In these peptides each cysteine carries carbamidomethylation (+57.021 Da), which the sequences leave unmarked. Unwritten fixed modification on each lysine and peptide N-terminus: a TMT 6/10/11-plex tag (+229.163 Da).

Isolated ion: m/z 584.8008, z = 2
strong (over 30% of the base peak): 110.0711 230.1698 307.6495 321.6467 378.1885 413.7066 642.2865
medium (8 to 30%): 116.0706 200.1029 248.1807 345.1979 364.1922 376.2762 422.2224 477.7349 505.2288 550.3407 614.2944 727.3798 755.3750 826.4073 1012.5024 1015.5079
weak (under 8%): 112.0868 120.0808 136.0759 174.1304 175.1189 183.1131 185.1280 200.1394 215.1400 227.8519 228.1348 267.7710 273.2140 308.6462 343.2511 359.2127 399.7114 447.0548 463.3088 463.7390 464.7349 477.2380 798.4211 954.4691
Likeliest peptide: DCHLAQVP
Probability: 0.99
Error: -3.3 ppm
Backbone bonds with an ion: 7 of 7
Protein's organism: Homo sapiens
Residues the ladder does not order: none
Peak annotations: 116.0706 is y1, 215.1400 is y2, 345.1979 is b1, 505.2288 is b2, 642.2865 is b3, 755.3750 is b4, 378.1885 is b4 2+, 826.4073 is b5, 413.7066 is b5 2+, 954.4691 is b6, 477.7349 is b6 2+, 477.2380 is a2, 614.2944 is a3, 727.3798 is a4, 185.1280 is int. LA, 200.1029 is int. AQ, 200.1394 is int. QV-CO, 228.1348 is int. QV, 110.0711 is imm H, 230.1698 is intact tag

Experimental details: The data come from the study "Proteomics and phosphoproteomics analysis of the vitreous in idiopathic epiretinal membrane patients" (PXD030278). Sample from Homo sapiens. Conditions of this sample: material: vitreous humor. Digestion protease: trypsin. Fragmentation: HCD; instrument: Orbitrap Exploris 480.